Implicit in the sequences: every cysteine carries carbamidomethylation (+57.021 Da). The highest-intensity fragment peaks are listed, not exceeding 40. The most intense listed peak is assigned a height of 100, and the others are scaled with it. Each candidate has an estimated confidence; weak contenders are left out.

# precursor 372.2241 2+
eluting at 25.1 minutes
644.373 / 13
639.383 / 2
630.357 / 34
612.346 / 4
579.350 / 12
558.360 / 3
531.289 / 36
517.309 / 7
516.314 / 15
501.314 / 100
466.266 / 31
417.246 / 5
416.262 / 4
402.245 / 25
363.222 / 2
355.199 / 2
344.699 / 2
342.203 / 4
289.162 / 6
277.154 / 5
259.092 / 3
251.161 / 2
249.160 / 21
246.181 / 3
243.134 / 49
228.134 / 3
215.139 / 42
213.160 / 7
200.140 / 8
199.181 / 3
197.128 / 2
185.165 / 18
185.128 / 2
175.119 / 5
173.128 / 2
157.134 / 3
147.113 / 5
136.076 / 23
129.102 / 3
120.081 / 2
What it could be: {"LEVLNR": "confident"}
Formula: C32H58N10O10; Calculated monoisotopic mass: 742.4337 Da; Share of listed intensity explained: 60%; Cleavages seen: 5 of 5; Precursor neutral mass: 742.434 Da; Order taken from the database: none
Identified fragments: 175.119 [y1], 185.165 [int(VL-CO)], 200.140 [int(LN-CO)], 213.160 [int(VL)], 215.139 [a2], 228.134 [int(LN)], 243.134 [b2], 251.161 [y4^2], 289.162 [y2], 342.203 [b3], 363.222 [precursor-H2O^2], 402.245 [y3], 501.314 [y4], 612.346 [y5-H2O], 630.357 [y5]

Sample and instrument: Precursors were fragmented using HCD. Sample: chemically synthesised peptides.